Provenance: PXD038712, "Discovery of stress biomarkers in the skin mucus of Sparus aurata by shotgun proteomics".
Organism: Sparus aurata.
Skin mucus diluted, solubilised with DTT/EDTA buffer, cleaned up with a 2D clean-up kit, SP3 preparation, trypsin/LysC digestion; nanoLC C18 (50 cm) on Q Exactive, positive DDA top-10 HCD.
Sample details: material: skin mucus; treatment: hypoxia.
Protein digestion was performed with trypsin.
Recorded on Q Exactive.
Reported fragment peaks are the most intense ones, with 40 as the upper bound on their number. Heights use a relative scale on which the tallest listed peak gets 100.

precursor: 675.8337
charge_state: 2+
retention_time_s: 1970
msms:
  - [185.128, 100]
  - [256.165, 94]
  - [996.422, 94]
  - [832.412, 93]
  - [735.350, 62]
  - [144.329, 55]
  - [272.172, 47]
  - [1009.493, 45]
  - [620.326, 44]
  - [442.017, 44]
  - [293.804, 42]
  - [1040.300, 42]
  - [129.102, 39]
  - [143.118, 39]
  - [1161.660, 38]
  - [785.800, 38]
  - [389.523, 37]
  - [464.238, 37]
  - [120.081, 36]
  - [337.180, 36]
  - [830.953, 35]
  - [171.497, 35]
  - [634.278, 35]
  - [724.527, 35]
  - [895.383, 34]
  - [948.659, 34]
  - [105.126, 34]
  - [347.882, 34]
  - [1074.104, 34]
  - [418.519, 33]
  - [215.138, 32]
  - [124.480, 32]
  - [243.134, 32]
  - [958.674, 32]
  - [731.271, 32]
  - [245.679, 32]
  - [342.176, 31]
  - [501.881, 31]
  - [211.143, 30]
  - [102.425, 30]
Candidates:
#1 LAAVTC(cam)N(deam)GVDTTK (99%)
Theoretical neutral mass: 1349.6497 Da | Intensity explained: 29% | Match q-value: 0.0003 | Organism: Sparus aurata | Residues the ladder does not order: L1-A2, G8-V9, D10-K13
Ions assigned: y1-18 129.102; b2 185.128; b3 256.165; y4 464.238; y6 620.326; y7 735.350; y8 895.383; y9 996.422